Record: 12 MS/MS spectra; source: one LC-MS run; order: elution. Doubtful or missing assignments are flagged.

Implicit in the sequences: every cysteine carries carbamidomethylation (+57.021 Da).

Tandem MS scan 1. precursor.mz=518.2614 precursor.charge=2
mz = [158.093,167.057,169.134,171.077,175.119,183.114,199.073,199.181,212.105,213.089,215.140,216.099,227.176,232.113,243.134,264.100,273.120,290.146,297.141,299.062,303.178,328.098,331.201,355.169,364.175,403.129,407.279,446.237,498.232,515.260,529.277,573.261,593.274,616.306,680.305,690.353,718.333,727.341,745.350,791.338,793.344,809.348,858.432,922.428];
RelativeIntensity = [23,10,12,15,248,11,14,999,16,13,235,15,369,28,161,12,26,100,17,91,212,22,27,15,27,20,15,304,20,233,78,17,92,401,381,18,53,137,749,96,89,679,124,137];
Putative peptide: LLESM(ox)GVDR 99%
Precursor error: +1.5 ppm; Protein: ribose-phosphate diphosphokinase (PRS1, B8BTT5); Precursor neutral mass: 1034.508 Da
Ion assignments: 158.093 (y_1-17); 175.119 (y_1); 199.181 (a_2); 215.140 (internal LE-28); 227.176 (b_2); 243.134 (internal LE); 273.120 (y_2-17); 290.146 (y_2); 297.141 (y_5^2+); 446.237 (y_4); 529.277 (y_5-64); 593.274 (y_5); 616.306 (y_6-64); 680.305 (y_6); 745.350 (y_7-64); 791.338 (y_7-18); 809.348 (y_7); 858.432 (y_8-64); 922.428 (y_8)

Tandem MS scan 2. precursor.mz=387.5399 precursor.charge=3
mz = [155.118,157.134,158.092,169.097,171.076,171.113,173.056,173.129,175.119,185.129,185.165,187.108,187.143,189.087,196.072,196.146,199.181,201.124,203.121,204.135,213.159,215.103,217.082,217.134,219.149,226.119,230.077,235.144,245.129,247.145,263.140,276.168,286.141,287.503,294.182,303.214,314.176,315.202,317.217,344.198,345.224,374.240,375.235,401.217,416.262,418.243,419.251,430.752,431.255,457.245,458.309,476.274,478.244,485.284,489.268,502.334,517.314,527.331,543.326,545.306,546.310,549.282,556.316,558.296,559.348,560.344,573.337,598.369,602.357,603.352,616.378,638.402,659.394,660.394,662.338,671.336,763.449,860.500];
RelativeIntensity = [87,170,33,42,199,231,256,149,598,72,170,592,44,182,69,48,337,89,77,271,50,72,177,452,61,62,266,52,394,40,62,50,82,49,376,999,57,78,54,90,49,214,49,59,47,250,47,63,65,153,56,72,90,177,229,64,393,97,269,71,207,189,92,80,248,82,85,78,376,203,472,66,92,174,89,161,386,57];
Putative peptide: DGGAPFVVDKR 99%
Precursor error: -0.6 ppm; Protein: EF-hand domain-containing protein (THAPSDRAFT_21640, B8BX37); Precursor neutral mass: 1159.598 Da
Ion assignments: 158.092 (y_1-17); 173.056 (b_2); 175.119 (y_1); 226.119 (internal GAP); 230.077 (b_3); 303.214 (y_2); 344.198 (internal PFV); 401.217 (y_3-17); 418.243 (y_3); 430.752 (y_7^2+); 431.255 (y_7^2+ isotope); 517.314 (y_4); 558.296 (internal PFVVD); 598.369 (y_5-18); 616.378 (y_5); 763.449 (y_6); 860.500 (y_7)

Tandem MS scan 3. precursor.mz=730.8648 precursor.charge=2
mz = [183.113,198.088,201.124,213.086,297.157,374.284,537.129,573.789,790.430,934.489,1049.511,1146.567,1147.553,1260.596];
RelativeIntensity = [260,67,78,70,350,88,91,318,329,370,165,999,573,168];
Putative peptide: VTNPDGSTSGGDILK 90%
Precursor error: -0.3 ppm; Protein: NAD(P)-binding domain-containing protein (THAPSDRAFT_32845, B8BY32); Precursor neutral mass: 1459.715 Da
Ion assignments: 183.113 (b_2-18); 201.124 (b_2); 213.086 (internal PD); 297.157 (b_3-18); 573.789 (y_12^2+); 790.430 (y_8); 934.489 (y_10); 1049.511 (y_11); 1146.567 (y_12); 1260.596 (y_13)

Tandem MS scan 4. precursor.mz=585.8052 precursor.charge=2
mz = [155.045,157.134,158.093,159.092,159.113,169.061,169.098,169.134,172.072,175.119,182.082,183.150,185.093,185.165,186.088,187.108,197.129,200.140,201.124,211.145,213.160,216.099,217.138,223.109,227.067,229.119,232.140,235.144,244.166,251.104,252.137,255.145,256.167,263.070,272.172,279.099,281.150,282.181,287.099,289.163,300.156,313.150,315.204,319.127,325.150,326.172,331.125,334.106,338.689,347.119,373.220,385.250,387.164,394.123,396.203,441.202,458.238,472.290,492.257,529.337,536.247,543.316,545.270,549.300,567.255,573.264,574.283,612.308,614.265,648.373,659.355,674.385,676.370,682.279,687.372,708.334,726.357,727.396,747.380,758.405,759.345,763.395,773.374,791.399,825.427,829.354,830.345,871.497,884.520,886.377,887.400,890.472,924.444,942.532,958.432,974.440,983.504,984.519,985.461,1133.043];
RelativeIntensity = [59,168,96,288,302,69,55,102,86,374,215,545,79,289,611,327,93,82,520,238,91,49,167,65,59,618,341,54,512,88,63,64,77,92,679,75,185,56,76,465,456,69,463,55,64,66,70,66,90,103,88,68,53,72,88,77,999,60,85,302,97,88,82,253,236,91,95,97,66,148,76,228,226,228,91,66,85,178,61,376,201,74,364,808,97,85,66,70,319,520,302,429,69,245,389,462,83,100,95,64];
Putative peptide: NGDPITTSPIR 90%
Precursor error: -7.0 ppm; Protein: Uncharacterized protein (THAPSDRAFT_10647, B8CE49); Precursor neutral mass: 1169.596 Da
Ion assignments: 155.045 (b_2-17); 158.093 (y_1-17); 172.072 (b_2); 175.119 (y_1); 287.099 (b_3); 472.290 (y_4); 674.385 (y_6); 884.520 (y_8)

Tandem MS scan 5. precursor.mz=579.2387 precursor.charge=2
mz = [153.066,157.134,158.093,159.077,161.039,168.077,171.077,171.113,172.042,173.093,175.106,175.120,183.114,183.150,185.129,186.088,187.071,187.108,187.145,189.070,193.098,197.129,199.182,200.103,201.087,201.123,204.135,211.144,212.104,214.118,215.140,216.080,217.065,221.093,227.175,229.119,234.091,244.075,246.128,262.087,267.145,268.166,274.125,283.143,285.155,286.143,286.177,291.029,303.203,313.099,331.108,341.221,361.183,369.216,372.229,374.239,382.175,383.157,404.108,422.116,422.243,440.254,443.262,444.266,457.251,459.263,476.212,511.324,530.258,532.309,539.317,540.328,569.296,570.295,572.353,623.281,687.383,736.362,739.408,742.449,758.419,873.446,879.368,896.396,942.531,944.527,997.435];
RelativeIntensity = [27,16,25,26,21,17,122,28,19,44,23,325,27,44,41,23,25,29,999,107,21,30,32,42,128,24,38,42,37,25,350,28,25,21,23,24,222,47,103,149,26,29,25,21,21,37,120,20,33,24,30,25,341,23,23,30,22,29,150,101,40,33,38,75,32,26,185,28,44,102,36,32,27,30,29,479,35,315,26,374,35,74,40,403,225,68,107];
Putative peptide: CTCLFDADR 99%
Precursor error: -1.1 ppm; Protein: Uncharacterized protein (THAPSDRAFT_1896, B8BS85); Precursor neutral mass: 1156.463 Da
Ion assignments: 158.093 (y_1-17); 175.120 (y_1); 234.091 (a_2); 244.075 (b_2-18); 262.087 (b_2); 361.183 (y_3); 404.108 (b_3-18); 422.116 (b_3); 476.212 (y_4); 623.281 (y_5); 736.362 (y_6); 879.368 (y_7-17); 896.396 (y_7); 997.435 (y_8)

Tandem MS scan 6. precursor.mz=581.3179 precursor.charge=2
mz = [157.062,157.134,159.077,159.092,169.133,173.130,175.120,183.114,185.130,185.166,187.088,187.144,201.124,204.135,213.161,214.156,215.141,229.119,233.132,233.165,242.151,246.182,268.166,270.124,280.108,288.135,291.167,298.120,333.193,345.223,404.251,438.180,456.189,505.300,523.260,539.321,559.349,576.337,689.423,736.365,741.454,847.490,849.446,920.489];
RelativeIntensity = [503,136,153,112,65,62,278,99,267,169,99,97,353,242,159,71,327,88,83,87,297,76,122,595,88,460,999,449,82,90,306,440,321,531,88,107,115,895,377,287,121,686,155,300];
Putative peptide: QWGTLATISGK 99%
Precursor error: +2.0 ppm; Protein: Early light induced protein (LHL1, B7FNY6); Precursor neutral mass: 1160.621 Da
Ion assignments: 157.134 (internal LA-28); 159.077 (internal GT); 159.092 (W immonium); 173.130 (internal IS-28); 183.114 (internal IS-18); 185.130 (internal LA); 187.144 (internal TL-28); 201.124 (internal IS); 204.135 (y_2); 215.141 (internal TL); 291.167 (y_3); 298.120 (b_2-17); 404.251 (y_4); 456.189 (b_4-17); 505.300 (y_5); 576.337 (y_6); 689.423 (y_7); 847.490 (y_9)

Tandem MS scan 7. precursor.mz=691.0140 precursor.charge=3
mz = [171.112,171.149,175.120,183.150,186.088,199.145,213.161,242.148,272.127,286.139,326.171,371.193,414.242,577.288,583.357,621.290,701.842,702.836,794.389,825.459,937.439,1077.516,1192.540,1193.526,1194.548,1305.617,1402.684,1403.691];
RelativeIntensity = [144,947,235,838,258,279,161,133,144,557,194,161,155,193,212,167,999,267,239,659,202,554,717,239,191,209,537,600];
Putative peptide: VVDGIGQPIDGGASLDNCKR 90%
Precursor error: +1.8 ppm; Protein: ATP synthase subunit alpha (atpA, B8C6C6); Precursor neutral mass: 2070.020 Da
Ion assignments: 171.112 (internal GI); 171.149 (a_2); 175.120 (y_1); 186.088 (internal GQ); 199.145 (b_2); 272.127 (internal VDG); 286.139 (internal DGI); 326.171 (internal PID); 371.193 (b_4); 577.288 (y_4); 701.842 (y_13^2+); 794.389 (y_15^2+); 1077.516 (y_10); 1192.540 (y_11); 1305.617 (y_12); 1402.684 (y_13); 1403.691 (y_13 isotope)

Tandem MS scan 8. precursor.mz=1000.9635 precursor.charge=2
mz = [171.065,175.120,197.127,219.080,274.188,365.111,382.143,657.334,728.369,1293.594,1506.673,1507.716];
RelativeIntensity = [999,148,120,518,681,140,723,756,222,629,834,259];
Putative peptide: AM(ox)YIGGVYDTWAPGGGDVR 45% or AM(ox)YLGGVYDTWAPGGGDVR 45%
These differ only by I and L, which have the same mass.
Precursor neutral mass: 1999.912 Da
Ion assignments, assuming the first: 175.120 (y_1); 219.080 (b_2); 274.188 (y_2); 382.143 (b_3); 657.334 (y_7); 728.369 (y_8); 1293.594 (y_12)

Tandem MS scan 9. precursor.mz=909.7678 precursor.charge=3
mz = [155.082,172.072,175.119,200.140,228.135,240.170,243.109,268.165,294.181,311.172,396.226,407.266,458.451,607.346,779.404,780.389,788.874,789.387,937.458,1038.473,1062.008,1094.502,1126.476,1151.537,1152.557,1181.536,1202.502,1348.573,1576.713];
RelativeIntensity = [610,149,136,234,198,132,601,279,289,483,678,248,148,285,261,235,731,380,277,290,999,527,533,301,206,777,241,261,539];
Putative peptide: GGVTGYDM(ox)AVALPGLQSGEEGDAELFK 90%
Precursor error: +2.6 ppm; Protein: Oxygen-evolving enhancer protein 1 (PsbO, B8C4I5); Precursor neutral mass: 2726.282 Da
Ion assignments: 268.165 (internal LPG); 294.181 (y_2); 396.226 (internal PGLQ); 407.266 (y_3); 607.346 (y_5); 779.404 (y_7); 788.874 (y_15^2+); 1038.473 (b_11); 1094.502 (y_10); 1151.537 (b_12); 1181.536 (y_11)

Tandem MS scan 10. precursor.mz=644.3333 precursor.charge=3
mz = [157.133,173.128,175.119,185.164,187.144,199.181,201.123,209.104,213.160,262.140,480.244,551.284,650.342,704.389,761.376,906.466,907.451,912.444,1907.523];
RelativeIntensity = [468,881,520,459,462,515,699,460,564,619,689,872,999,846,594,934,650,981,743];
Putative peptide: KPDGSINEALQQVAFADK 90%
Precursor error: -0.8 ppm; Protein: CobW C-terminal domain-containing protein (THAPSDRAFT_39666, B8BVJ4); Precursor neutral mass: 1929.978 Da
Ion assignments: 173.128 (internal SI-28); 201.123 (internal SI); 262.140 (y_2); 480.244 (y_4); 551.284 (y_5); 650.342 (y_6); 761.376 (y_7-17); 906.466 (y_8); 912.444 (b_9)

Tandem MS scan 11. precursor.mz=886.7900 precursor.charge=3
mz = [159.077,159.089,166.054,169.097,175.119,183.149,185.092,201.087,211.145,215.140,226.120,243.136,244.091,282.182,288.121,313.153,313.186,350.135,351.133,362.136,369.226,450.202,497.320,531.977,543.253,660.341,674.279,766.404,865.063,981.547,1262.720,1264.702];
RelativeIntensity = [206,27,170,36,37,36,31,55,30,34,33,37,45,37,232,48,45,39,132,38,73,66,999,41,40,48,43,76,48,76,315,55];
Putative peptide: SAEYSATAIQNM(ox)LPAILQAGDPPRK 60% or none of these 40%
Precursor neutral mass: 2657.348 Da
Ion assignments: 159.077 (b_2); 169.097 (internal PA); 183.149 (internal LP-28); 201.087 (internal AE); 211.145 (internal LP); 244.091 (internal AGD); 282.182 (internal LPA); 288.121 (b_3); 313.186 (internal AIQ); 497.320 (y_4); 981.547 (y_9); 1262.720 (y_12)

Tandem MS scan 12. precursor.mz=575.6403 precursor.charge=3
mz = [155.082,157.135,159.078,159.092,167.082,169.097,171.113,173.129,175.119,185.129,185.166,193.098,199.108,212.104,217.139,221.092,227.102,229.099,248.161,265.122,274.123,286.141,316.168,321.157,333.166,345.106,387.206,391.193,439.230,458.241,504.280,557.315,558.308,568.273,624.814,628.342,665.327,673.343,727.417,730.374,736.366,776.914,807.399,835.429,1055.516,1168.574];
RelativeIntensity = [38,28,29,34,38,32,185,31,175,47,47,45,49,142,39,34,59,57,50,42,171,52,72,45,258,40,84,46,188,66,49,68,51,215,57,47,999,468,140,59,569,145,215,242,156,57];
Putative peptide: AAMLAVLGYVAPETYR 99%
Precursor error: +1.4 ppm; Protein: Fucoxanthin-chlorophyll a-c binding protein, plastid (Lhcf11, B8BVI1); Precursor neutral mass: 1723.899 Da
Ion assignments: 157.135 (internal LA-28); 169.097 (internal AP); 171.113 (internal AV); 175.119 (y_1); 185.129 (internal LA); 193.098 (internal GY-28); 199.108 (internal PE-28); 221.092 (internal GY); 227.102 (internal PE); 274.123 (b_3); 316.168 (internal AML); 321.157 (y_2-17); 333.166 (y_5^2+); 387.206 (b_4); 439.230 (y_3); 458.241 (b_5); 557.315 (b_6); 568.273 (y_4); 665.327 (y_5); 727.417 (b_8); 736.366 (y_6); 835.429 (y_7); 1055.516 (y_9)

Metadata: Log-phase biomass pooled from duplicate cultures; SDS/HEPES lysis, DTT/iodoacetamide, magnetic bead (SP3-like) cleanup, overnight trypsin digestion; reverse-phase LC-MS/MS on a Q Exactive, technical triplicate injections, spectral counting. Experimental condition: organism: Thalassiosira pseudonana; strain: CCMP1335; material: whole cells; treatment: cobalt added (no zinc); time: log phase; medium: EDTA-buffered trace metal seawater medium. Cleaved with trypsin. MS/MS acquired on Q Exactive.